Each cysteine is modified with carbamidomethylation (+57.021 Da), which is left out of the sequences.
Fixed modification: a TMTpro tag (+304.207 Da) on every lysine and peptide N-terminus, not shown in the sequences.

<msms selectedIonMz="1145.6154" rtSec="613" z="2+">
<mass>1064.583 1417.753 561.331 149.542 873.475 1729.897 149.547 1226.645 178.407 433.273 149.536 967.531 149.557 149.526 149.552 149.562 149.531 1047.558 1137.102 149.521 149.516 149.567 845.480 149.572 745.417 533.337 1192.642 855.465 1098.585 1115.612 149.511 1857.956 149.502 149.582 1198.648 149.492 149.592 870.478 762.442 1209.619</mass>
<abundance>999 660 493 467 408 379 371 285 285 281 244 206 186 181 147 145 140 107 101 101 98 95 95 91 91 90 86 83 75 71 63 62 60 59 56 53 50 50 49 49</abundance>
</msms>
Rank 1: QQPSQPQQPPPTQQAVAR (good)
Modifications: only the fixed ones
Formula: C92[13C]7H161N29[15N]2O31
Calculated mass: 2289.2150 Da
Matched intensity: 61%
From protein: Ataxin-2-like protein (ATXN2L, Q8WWM7)
Taxon: Homo sapiens
Order not shown by the fragments: P3-S4, P6-Q7, P11-R18
Assignments: b1 at 433.273, a2 at 533.337, b2 at 561.331, b4 at 745.417, a5 at 845.480, b5-18 at 855.465, y8 at 870.478, b5 at 873.475, y9 at 967.531, y10-17 at 1047.558, y10 at 1064.583, b7 at 1098.585, precursor-17^2 at 1137.102, y11 at 1192.642, a8 at 1198.648, b8-17 at 1209.619, b8 at 1226.645, y13 at 1417.753, y16 at 1729.897, y17 at 1857.956

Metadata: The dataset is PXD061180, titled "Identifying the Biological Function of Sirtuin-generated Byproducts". The sample was prepared from Homo sapiens. The sample: strain: HCT116; material: cell lysate; extract: soluble fraction after 48-58 °C heat gradient; multiplexed treatments: water control, O-acetyl-ADP-ribose, ADP-ribose, nicotinamide, NAD, AMP (1 mM each). The protease here was trypsin. Precursors were fragmented using HCD; instrument: Orbitrap Fusion Lumos.